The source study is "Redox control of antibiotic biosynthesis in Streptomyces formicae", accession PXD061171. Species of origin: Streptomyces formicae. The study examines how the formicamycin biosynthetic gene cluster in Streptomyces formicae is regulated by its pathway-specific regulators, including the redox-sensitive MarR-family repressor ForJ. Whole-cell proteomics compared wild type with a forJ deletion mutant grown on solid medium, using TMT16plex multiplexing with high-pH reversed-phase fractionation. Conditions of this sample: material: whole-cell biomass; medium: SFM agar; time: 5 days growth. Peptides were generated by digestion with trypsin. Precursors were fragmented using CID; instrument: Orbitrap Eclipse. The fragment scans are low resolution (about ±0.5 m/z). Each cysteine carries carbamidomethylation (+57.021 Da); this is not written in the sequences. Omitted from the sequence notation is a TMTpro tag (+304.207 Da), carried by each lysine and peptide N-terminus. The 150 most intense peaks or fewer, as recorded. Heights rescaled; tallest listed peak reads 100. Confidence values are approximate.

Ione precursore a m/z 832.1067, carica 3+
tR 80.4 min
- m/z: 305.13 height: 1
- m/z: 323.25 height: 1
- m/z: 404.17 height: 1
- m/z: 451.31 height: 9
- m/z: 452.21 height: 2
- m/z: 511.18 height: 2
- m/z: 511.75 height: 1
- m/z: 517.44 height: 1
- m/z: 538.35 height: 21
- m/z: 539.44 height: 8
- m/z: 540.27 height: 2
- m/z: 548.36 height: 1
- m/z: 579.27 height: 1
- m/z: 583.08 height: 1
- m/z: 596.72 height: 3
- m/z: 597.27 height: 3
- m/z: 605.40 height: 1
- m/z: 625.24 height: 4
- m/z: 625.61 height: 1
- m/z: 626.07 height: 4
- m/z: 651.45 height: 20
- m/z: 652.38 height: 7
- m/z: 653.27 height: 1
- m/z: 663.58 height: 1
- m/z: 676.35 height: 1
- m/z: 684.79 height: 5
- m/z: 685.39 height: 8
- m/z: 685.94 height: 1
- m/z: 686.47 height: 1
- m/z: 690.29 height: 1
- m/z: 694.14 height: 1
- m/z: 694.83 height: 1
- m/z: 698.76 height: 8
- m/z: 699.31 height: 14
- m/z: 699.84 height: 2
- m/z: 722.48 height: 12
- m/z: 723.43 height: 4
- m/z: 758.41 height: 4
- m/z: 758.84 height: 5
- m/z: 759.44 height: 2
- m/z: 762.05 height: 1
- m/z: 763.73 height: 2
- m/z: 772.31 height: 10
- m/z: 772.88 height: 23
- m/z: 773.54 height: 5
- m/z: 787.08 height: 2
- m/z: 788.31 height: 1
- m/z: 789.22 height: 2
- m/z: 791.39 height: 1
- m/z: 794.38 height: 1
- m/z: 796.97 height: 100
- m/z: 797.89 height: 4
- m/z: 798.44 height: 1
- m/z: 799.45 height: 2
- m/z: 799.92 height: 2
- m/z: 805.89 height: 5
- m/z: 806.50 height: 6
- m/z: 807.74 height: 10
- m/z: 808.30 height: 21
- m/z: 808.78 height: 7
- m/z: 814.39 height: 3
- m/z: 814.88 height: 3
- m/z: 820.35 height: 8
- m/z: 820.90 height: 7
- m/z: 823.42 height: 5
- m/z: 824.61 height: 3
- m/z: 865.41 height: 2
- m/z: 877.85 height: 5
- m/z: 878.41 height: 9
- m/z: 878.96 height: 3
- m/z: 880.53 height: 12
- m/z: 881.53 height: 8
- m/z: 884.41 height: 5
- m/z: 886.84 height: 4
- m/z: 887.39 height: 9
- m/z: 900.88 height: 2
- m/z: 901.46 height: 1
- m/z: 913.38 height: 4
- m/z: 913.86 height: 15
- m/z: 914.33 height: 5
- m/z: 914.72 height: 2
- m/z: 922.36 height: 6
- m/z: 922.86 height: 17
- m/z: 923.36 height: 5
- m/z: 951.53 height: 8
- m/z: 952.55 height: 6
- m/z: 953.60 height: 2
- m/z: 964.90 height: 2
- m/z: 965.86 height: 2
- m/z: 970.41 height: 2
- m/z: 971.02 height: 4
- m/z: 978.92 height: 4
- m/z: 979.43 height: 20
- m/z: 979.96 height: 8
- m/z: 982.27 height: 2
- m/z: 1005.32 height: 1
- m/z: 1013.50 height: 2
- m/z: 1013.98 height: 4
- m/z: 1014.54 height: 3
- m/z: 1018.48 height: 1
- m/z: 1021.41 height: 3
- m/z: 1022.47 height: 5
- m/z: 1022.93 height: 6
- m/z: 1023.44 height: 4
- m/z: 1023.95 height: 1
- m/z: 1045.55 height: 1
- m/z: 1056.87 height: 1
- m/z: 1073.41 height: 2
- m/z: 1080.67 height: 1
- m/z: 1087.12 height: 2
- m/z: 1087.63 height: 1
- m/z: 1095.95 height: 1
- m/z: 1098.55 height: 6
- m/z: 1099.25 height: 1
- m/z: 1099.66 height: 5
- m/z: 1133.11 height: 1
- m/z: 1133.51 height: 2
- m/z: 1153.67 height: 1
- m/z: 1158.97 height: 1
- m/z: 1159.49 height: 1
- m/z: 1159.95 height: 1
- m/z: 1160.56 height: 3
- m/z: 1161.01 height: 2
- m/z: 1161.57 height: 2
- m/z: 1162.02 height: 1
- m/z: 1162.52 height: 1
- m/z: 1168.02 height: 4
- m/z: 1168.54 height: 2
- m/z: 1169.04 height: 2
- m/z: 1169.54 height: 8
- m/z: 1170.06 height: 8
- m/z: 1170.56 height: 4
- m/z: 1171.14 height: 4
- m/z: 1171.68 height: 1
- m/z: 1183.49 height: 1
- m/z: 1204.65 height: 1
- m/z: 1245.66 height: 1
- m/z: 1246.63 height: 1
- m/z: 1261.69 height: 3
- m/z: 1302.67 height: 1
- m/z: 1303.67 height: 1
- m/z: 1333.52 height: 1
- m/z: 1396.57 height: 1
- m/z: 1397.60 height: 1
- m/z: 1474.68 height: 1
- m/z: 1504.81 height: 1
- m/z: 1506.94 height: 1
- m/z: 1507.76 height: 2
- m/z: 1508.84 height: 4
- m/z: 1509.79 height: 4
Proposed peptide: TYWEHGNGFFAGTALSK
Est. probability: 0.99
Chemical formula: C104[13C]14H170N24[15N]4O31
Precursor mass error: +1.8 ppm
Observed mass: 2493.298 Da
Order taken from the database: T1-E4, G6-G8
Fragment matches: 451.31 y1; 452.21 y1 isotope; 538.35 y2; 539.44 y2 isotope; 625.24 b8 2+; 651.45 y3; 652.38 y3 isotope; 699.31 b9 2+; 722.48 y4; 723.43 y4 isotope; 772.31 b10 2+; 796.97 y13-H2O 2+; 805.89 y13 2+; 808.30 b11 2+; 823.42 y5; 824.61 y5 isotope; 878.41 b13-NH3 2+ or b13-H2O 2+; 880.53 y6; 881.53 y6 isotope; 884.41 b4; 887.39 b13 2+; 913.86 b14-H2O 2+ or b14-NH3 2+; 922.86 b14 2+; 951.53 y7; 952.55 y7 isotope; 979.43 b15 2+; 1021.41 b5; 1022.47 b16 2+; 1098.55 y8